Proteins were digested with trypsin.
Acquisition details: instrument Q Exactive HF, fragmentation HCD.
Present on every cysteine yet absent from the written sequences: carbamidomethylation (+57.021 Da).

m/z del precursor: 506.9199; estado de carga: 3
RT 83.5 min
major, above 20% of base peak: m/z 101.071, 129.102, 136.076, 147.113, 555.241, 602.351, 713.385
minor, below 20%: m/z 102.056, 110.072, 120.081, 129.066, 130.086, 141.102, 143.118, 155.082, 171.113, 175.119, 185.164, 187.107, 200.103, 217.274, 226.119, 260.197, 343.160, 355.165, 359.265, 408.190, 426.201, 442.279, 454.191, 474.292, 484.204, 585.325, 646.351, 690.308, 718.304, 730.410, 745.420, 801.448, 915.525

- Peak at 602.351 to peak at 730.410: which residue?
  The spacing comes out at 128.059. That corresponds to glutamine (Q), residue mass 128.059.

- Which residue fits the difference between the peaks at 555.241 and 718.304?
  The residue matching the gap of 163.063 is tyrosine (Y), residue mass 163.063.

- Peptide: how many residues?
  Its length is 14 residues.

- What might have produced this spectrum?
  APGAEEYAQQDVLK [firm]

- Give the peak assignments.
  101.071 → Q immonium
102.056 → E immonium
129.066 → int(GA)
129.102 → y1-H2O
130.086 → y1-NH3
136.076 → Y immonium
141.102 → a2
147.113 → y1
155.082 → int(PG)
200.103 → int(AQ)
226.119 → b3
260.197 → y2
343.160 → int(QDV)
359.265 → y3
408.190 → b5-H2O
426.201 → b5
474.292 → y4
484.204 → int(PGAEE)
555.241 → b6
585.325 → y5-NH3
602.351 → y5
690.308 → a7
713.385 → y6-NH3
718.304 → b7
730.410 → y6
801.448 → y7

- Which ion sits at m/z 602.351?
  The identity of the m/z 602.351 peak is y5: the last 5 residues (QDVLK), charge 1+.